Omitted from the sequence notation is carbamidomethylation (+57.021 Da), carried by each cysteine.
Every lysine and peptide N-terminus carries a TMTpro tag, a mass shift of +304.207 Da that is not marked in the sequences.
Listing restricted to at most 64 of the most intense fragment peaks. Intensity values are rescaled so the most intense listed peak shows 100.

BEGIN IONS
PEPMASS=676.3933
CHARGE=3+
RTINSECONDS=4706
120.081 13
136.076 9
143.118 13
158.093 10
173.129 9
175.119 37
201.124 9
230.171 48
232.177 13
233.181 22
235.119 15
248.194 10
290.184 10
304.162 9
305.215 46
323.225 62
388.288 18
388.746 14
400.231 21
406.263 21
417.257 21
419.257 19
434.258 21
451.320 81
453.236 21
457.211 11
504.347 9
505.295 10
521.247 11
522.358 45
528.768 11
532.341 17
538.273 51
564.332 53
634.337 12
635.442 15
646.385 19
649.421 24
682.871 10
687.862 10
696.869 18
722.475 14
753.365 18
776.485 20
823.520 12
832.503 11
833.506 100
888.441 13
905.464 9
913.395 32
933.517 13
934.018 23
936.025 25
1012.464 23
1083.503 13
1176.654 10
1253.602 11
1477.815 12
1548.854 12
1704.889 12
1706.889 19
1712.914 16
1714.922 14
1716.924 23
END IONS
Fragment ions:
451.320	y1
522.358	y2
635.442	y3
722.475	y4
823.520	y5
434.258	b1
505.295	b2
634.337	b3
905.464	b5
453.236	b5^2
696.869	b10^2
504.347	y2-H2O
888.441	b5-NH3
687.862	b10-H2O^2
406.263	a1
305.215	intact tag
First choice: EAERDVSLTSLAK [very high]
Explained intensity: 26%
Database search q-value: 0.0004
Source protein: Gem (Nuclear organelle) associated protein 4 (Gemin4, Q6P6L6)
Protein positions: 295-307
Observed mass: 2026.158 Da
Stretches of unproven order: R4-D5, V6-L8

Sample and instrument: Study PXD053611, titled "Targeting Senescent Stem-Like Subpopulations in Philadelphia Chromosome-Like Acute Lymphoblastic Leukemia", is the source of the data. The biological material was derived from Mus musculus. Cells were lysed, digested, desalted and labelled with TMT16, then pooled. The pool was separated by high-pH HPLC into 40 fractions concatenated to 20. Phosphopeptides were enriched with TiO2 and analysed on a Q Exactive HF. Sample details: run type: fraction series; material: leukemia cells from xenograft; health: CRLF2-rearranged Ph-like B-cell acute lymphoblastic leukemia; treatment: ruxolitinib in vivo; extract: TiO2 phosphopeptide enrichment; mixed channels: ruxolitinib 0, 3, 7, 28, 56 days in two xenograft models; fraction: 19. Proteins were subjected to digestion with trypsin. Fragmentation: HCD; instrument: Q Exactive HF.